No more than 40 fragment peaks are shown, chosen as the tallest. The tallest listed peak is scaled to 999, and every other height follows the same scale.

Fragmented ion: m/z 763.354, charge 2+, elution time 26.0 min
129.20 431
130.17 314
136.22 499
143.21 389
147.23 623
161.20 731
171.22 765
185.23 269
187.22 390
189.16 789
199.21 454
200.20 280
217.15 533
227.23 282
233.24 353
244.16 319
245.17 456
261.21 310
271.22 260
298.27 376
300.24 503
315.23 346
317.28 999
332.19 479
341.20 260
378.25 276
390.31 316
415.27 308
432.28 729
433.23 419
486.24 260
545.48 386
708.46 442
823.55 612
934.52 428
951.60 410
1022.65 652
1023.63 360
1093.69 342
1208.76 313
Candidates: {"TSEDAAQDYIDGIK": 0.99}
Modifications: none
Backbone bonds with an ion: 11 of 13
Protein match: Dihydroorotate dehydrogenase (quinone), mitochondrial (LOC100577081, A0A7M7G9N5)
Species: Apis mellifera
Explained peaks: 129.20 -> y1-H2O+ | 136.22 -> immonium Y | 147.23 -> y1+ | 161.20 -> a2+ | 171.22 -> b2-H2O+ | 189.16 -> b2+ | 300.24 -> b3-H2O+ | 317.28 -> y3+ | 415.27 -> b4-H2O+ | 432.28 -> y4+ | 486.24 -> b5-H2O+ | 545.48 -> y5+ | 708.46 -> y6+ | 823.55 -> y7+ | 951.60 -> y8+ | 1022.65 -> y9+ | 1023.63 -> y9+ iso1 | 1093.69 -> y10+ | 1208.76 -> y11+

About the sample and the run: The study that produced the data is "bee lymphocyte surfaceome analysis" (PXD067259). The sample derives from Apis mellifera. Hemolymph hemocytes pelleted, washed with EDTA-DPBS or EDTA-ABC, cell-surface shaving with trypsin 1 h at 37°C, supernatant further digested 16 h, Omix tip cleanup; nano LC (uPAC column) on Orbitrap Exploris 240, 60 min DDA shotgun. Sample details: material: hemocytes; extract: cell-surface tryptic shaving peptides. Proteins were subjected to digestion with trypsin. For these measurements the instrument was Orbitrap Exploris 240 and fragmentation was done by HCD. Fragments were measured at unit resolution, so match them within 0.5 m/z.